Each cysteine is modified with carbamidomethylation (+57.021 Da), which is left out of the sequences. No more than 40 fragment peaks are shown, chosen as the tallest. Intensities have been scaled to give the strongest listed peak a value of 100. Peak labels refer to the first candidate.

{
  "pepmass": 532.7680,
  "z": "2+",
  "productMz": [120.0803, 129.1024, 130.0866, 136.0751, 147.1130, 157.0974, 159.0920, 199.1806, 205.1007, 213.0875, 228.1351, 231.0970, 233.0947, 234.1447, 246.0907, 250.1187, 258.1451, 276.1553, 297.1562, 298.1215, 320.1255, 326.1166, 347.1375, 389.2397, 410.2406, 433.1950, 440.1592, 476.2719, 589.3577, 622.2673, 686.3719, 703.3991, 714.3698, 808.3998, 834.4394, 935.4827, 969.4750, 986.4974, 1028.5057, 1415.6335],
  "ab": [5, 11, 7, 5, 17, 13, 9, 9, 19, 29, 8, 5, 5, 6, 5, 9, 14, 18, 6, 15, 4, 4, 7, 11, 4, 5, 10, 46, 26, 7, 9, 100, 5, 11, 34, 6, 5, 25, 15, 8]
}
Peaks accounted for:
| m/z | ion |
|---|---|
| 129.10 | y1-H2O |
| 130.09 | y1-NH3 |
| 147.11 | y1 |
| 205.10 | int. TM-CO |
| 213.09 | b2-H2O |
| 228.14 | int. NI |
| 231.10 | b2 |
| 233.09 | int. TM |
| 246.09 | int. MN |
| 258.15 | y2-H2O |
| 276.16 | y2 |
| 347.14 | int. TMN |
| 389.24 | y3 |
| 476.27 | y4 |
| 589.36 | y5 |
| 686.37 | y6-NH3 |
| 703.40 | y6 |
| 834.44 | y7 |
| 935.48 | y8 |
Sequence: [Acetyl]-STMNISIEK
Confidence: confident
Not ruled out: nothing close
PTMs: acetylation on the N-terminus | Chemical formula: C44H77N11O17S | Theoretical neutral mass: 1063.5220 Da | Cleavages seen: 8 of 8 | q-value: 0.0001 | Order not shown by the fragments: none

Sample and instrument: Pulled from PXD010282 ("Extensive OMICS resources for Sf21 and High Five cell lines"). Species listed for the study: Spodoptera frugiperda and Trichoplusia ni. Conditions of this sample: strain: High Five; material: cells; extract: tryptic peptides, high pH reversed-phase prefractionated; method: MaxQuant Andromeda peak list, HCD FTMS. Protein digestion was performed with trypsin. Peaks come from MaxQuant's processed lists, in which most multiply charged fragments are given as 1+.